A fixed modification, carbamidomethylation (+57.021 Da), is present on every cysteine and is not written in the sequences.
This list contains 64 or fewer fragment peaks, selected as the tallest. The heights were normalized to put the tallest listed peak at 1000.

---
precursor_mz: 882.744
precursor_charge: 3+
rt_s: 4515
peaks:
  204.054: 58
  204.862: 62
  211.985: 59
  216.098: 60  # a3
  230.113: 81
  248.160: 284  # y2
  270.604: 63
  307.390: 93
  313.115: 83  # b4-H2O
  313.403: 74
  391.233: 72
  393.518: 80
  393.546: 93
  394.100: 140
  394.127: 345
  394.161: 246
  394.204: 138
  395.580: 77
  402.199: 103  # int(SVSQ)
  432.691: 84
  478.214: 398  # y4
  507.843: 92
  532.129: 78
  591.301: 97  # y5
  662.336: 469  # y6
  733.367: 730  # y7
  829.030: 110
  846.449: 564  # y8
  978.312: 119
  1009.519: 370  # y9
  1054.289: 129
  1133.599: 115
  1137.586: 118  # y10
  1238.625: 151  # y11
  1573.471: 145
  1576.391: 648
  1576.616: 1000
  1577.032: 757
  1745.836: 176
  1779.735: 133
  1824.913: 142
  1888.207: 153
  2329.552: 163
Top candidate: GGESVSQAEWFTETQYLAAIDDTK [0.90]
Modified residues: none
Matched intensity: 37%
Observed mass: 2645.210 Da

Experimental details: Sample from Schistosoma mansoni. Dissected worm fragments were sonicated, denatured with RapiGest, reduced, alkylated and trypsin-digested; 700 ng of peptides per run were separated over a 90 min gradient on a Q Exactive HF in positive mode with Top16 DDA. Conditions of this sample: material: esophageal fragment of adult worm; time: adult, 45 days after mouse infection. Proteolytic enzyme: trypsin. Acquisition instrument: Q Exactive HF.